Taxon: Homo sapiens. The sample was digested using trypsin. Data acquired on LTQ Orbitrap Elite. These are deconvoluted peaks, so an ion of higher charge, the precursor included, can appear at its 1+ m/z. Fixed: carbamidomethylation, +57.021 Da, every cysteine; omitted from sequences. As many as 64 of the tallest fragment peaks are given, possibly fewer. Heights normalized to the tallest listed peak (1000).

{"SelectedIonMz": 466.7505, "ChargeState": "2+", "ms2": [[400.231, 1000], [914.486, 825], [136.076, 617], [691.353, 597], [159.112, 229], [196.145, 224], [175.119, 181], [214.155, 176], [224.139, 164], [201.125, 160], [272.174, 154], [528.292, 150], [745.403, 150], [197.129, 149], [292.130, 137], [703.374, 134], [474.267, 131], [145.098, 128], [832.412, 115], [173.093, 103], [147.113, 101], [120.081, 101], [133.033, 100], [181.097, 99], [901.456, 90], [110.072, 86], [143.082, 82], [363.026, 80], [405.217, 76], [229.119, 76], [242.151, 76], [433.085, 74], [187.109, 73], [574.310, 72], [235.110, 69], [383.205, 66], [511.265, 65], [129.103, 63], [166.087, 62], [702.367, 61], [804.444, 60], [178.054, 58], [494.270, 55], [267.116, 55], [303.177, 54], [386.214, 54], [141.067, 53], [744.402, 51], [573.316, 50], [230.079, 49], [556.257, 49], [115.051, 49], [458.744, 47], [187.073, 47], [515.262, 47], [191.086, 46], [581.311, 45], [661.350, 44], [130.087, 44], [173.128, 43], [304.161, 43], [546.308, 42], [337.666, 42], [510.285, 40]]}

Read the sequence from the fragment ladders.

The precursor at m/z 466.7505, charge 2+, has a neutral mass of 931.486 Da.

y series, reading in from the C-terminus, initial value water plus a proton (19.018):
y1 175.119: +156.101 = R
y 303.177: +128.058 = a gap (could be Q, or A + G, in either order)
y 400.231: +97.054 = P
y 528.292: +128.061 = Q
y 691.353: +163.061 = Y
y 804.444: +113.091 = L/I
From the last y ion up to MH+: 128.05 = Q

b-ion ladder, read starting at the N-terminus, from a single proton (1.007):
b2 242.151: +241.144 = a gap (could be L/I + Q, in either order)
b3 405.217: +163.066 = Y

The steps fix QLYQP[128.058]R, where a mass stands for residues that they leave open. Leu and Ile weigh the same, so both are written L.

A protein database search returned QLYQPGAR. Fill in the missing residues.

128.058 = GA (calculated 128.059)
Peptide mass: 931.488 Da (calculated).

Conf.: very strong
Annotated peaks: {"y4": 400.23, "immonium Y": 136.08, "y6": 691.35, "y1": 175.12, "a2": 214.16, "b2-18": 224.14, "y5": 528.29, "int YQ": 292.13, "b3": 405.22, "b2": 242.15, "y4-17": 383.21, "y5-17": 511.27, "y7": 804.44, "y3": 303.18, "b4-18": 515.26, "y6-17^2+": 337.67}